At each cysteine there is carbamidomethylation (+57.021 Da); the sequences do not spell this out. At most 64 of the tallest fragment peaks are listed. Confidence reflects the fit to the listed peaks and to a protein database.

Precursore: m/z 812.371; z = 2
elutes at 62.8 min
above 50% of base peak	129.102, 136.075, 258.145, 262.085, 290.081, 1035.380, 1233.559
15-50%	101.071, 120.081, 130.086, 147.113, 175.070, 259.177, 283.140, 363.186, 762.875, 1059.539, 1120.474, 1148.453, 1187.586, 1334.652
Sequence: CEFQDAYVLLSEK plus a sodium ion in place of a proton (+21.982 Da), site not determined (fairly high, 90%)
Protein: 60 kDa heat shock protein, mitochondrial (HSPD1, P10809) | Residues: 237-249 | Taxon: Homo sapiens
Ions assigned:
262.09 a(2)
290.08 b(2)
1035.38 b(8)
129.10 y(1)-H2O
136.08 immonium Y
258.15 y(2)-H2O
130.09 y(1)-NH3
147.11 y(1)
1334.65 y(11)
363.19 y(3)
1120.47 a(9)
1148.45 b(9)
1059.54 y(9)
120.08 immonium F
1187.59 y(10)
101.07 immonium Q

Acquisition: The sample was prepared from Homo sapiens. Conditions of this sample: strain: HepG2; material: cells; genotype: FLAG-tagged Fam20C overexpression; extract: anti-FLAG immunoprecipitation, in-gel digest. Digest: trypsin. Instrument used: Q Exactive. Fragmentation used: HCD.